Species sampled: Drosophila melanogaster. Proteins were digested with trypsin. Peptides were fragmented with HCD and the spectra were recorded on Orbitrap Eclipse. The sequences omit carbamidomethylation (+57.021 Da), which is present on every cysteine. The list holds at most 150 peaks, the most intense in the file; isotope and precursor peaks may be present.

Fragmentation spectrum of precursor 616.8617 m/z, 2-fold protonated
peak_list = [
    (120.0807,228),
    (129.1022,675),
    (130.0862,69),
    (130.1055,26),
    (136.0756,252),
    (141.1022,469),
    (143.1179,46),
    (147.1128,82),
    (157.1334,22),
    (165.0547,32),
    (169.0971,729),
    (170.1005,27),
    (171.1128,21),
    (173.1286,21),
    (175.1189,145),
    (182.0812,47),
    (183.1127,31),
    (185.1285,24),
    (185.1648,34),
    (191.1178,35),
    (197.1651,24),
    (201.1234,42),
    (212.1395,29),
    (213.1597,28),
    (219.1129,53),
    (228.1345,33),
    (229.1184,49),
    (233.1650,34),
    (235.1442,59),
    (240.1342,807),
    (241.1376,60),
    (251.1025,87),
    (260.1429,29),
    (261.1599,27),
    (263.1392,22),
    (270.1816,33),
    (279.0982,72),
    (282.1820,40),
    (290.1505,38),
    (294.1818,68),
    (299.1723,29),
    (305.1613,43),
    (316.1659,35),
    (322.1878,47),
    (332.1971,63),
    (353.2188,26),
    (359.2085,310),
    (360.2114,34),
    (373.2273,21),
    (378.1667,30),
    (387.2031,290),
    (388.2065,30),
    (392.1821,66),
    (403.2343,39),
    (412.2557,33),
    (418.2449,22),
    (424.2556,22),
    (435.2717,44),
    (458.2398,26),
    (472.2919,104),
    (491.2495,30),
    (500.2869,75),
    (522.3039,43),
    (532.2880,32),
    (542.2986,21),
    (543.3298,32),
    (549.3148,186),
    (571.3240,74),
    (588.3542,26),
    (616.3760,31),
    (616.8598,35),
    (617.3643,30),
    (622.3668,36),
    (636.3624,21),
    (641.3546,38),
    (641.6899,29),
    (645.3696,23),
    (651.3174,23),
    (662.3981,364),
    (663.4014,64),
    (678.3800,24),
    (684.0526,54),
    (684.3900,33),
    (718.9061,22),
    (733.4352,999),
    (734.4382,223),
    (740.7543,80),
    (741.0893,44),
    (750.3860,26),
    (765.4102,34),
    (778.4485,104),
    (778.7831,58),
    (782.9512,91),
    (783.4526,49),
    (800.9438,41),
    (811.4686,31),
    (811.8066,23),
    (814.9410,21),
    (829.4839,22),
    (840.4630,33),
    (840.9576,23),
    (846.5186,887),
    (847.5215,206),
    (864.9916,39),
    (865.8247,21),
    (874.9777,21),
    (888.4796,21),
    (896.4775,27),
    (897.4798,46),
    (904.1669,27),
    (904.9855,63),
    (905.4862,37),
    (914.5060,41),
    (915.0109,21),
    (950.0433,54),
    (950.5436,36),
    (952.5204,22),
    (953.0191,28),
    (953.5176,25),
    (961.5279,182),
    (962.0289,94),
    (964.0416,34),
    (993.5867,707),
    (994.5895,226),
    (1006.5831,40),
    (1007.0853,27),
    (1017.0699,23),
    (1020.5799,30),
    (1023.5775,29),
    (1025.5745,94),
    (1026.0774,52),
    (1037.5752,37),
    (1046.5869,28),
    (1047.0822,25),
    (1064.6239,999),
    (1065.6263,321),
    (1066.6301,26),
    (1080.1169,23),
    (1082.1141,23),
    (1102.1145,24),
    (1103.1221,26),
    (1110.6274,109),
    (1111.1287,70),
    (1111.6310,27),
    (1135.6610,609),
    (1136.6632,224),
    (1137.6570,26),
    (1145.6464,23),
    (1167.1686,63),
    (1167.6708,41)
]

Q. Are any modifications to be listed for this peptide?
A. None.

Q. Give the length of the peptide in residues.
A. 11 residues.

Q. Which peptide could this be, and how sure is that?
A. PAAFLAINLFR, 0.99

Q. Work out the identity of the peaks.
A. 733.4352 y6, 1064.6239 y9, 846.5186 y7, 240.1342 b3, 169.0971 b2, 993.5867 y8, 1135.6610 y10, 141.1022 a2, 662.3981 y5, 1065.6263 y9 isotope, 359.2085 a4, 387.2031 b4, 120.0807 Imm-F, 994.5895 y8 isotope, 1136.6632 y10 isotope, 734.4382 y6 isotope, 847.5215 y7 isotope, 549.3148 y4, 175.1189 y1, 472.2919 a5, 500.2869 b5, 571.3240 b6, 663.4014 y5 isotope, 332.1971 int AFL, 241.1376 b3 isotope, 219.1129 int AF, 322.1878 y2, 435.2717 y3, 305.1613 y2-NH3, 403.2343 int AAFL, 290.1505 int AAF, 191.1178 int AF-CO, 616.8598 precursor 2+, 360.2114 a4 isotope, 233.1650 int FL-CO, 412.2557 int LAIN, 228.1345 int IN, 532.2880 y4-NH3, 543.3298 a6, 388.2065 b4 isotope, 617.3643 precursor 2+ isotope, 299.1723 int AIN, 212.1395 a3, 170.1005 b2 isotope, 261.1599 int FL, 1137.6570 y10 2nd isotope, 1066.6301 y9 2nd isotope, 185.1285 int LA, 645.3696 y5-NH3, 157.1334 int LA-CO, 418.2449 y3-NH3

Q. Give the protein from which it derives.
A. Microsomal glutathione S-transferase 1 (Mgstl-RA, E4NKK2), residues 128 to 138 (not unique: other genes encoding it, 1).

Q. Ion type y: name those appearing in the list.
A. y1, y2, y3, y4, y5, y6, y7, y8, y9 and y10.

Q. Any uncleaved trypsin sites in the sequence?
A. It has none.